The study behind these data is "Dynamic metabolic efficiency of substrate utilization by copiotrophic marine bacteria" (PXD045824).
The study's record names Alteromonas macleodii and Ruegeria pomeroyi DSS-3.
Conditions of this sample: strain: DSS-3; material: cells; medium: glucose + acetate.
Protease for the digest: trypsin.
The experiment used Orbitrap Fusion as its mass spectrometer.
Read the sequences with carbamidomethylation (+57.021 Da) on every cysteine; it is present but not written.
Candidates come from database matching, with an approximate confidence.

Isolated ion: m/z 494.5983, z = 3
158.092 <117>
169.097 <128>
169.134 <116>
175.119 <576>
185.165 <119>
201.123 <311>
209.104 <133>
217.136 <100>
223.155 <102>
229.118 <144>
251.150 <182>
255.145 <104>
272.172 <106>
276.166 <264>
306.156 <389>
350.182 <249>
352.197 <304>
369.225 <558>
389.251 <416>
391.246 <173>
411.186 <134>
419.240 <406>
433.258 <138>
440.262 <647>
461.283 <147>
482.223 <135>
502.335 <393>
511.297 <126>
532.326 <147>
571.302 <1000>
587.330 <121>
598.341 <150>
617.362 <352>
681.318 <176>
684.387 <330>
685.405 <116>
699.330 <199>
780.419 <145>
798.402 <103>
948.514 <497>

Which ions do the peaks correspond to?
y1 = 175.12, y2 = 272.17, y3 = 369.23, y4 = 440.26, y5 = 571.30, y6 = 684.39, b7 = 699.33, b8 = 798.40, y1-NH3 = 158.09, y2-NH3 = 255.15, y3-NH3 = 352.20, b4-NH3 = 411.19, b5-NH3 = 482.22, b7-H2O = 681.32, internal AP = 169.10, internal LD-CO = 201.12, internal LD = 229.12

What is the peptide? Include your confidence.
#1 QALDAAEVIMAPPR, confident
Apparently also in the isolation window: IPAHLPAYDILTR, 3+, precursor 493.95. Ions: y2 = 276.17, y3 = 389.25, b4 = 419.24, y4 = 502.34, b5 = 532.33, y5 = 617.36, y8 = 948.51